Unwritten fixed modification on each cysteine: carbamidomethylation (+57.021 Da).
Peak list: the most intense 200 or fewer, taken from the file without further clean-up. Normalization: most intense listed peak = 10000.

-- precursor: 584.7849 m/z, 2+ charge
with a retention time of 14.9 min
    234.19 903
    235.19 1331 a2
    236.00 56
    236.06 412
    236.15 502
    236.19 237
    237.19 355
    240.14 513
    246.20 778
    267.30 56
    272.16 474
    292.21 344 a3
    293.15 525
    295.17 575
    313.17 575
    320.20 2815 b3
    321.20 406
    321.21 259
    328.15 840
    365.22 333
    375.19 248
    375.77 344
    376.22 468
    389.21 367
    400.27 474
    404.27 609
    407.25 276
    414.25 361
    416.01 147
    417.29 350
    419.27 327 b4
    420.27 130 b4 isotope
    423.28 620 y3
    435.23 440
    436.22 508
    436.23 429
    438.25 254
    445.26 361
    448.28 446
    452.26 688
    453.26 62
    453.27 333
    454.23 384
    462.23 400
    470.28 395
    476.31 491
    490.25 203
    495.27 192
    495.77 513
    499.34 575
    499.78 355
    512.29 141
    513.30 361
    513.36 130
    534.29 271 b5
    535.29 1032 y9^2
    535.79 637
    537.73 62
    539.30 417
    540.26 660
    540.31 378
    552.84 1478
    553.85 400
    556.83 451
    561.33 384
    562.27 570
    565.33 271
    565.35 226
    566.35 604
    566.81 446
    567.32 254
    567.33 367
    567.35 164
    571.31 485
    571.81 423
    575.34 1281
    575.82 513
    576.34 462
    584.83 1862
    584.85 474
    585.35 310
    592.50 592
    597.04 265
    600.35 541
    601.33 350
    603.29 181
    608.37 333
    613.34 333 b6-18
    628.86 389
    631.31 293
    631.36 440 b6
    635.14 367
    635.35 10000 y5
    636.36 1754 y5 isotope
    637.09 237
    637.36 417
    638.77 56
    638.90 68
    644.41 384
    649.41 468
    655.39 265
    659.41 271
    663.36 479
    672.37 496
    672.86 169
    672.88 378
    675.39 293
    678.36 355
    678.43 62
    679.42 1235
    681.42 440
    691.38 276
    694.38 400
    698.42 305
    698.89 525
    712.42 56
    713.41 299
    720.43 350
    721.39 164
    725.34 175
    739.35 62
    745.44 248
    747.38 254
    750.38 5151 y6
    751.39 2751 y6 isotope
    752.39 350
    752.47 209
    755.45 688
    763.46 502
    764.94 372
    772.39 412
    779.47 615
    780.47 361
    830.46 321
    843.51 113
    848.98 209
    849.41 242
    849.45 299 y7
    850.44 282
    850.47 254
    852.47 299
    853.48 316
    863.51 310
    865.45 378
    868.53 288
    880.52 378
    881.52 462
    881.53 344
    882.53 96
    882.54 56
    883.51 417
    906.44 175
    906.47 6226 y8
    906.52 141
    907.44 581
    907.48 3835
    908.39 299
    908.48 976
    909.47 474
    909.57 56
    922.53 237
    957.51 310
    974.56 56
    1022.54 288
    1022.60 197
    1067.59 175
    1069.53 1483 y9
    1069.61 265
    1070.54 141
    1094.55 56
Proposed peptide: VYGVDPDFTR
Certainty: 99%
Chemical formula: C53H77N13O17; Monoisotopic mass: 1167.5560 Da; Share of listed intensity explained: 36%; Protein match: Cys-Gly metallodipeptidase DUG1 (DUG1, P43616); Taxon: Saccharomyces cerevisiae

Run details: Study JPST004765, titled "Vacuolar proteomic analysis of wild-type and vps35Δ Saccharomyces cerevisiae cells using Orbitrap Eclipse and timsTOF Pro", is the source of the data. The sample is from Saccharomyces cerevisiae. Conditions of this sample: strain: BY4741; material: isolated vacuoles; genotype: wild type; time: stationary phase. enzyme=trypsin. MS2 resolution: low (0.5 m/z tolerance).